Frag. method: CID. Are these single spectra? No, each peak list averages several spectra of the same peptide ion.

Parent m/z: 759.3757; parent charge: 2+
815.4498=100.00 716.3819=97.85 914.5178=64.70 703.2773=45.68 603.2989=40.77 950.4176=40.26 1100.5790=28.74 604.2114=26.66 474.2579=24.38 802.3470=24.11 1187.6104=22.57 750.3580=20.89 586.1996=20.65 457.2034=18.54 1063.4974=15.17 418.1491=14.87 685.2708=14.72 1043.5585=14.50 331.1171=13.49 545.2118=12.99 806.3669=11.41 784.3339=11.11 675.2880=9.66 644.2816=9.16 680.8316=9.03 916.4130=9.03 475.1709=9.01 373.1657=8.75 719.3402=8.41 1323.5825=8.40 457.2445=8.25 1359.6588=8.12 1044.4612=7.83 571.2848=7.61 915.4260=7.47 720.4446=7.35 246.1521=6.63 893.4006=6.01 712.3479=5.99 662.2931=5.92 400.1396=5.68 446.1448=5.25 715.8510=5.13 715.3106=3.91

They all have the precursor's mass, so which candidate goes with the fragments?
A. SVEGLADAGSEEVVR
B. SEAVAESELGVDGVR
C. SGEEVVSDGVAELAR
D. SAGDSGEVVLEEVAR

(D)
Matched b and y ions: 2 for A, 2 for B, 2 for C and 19 for D.

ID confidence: high
Ion assignments: y7+ = 815.4498, y6+ = 716.3819, y8+ = 914.5178, b8+ = 703.2773, y5+ = 603.2989, y10+ = 1100.5790, b7+ = 604.2114, y4+ = 474.2579, b9+ = 802.3470, y11+ = 1187.6104, precursor-H2O++ = 750.3580, b7-H2O+ = 586.1996, b5+ = 418.1491, b8-H2O+ = 685.2708, y9+ = 1043.5585, b4+ = 331.1171, b9-H2O+ = 784.3339, a8+ = 675.2880, b6+ = 475.1709, int(SGEV) = 373.1657, y13+ = 1359.6588, b11+ = 1044.4612, b10+ = 915.4260, y2+ = 246.1521, b5-H2O+ = 400.1396, y14++ = 715.8510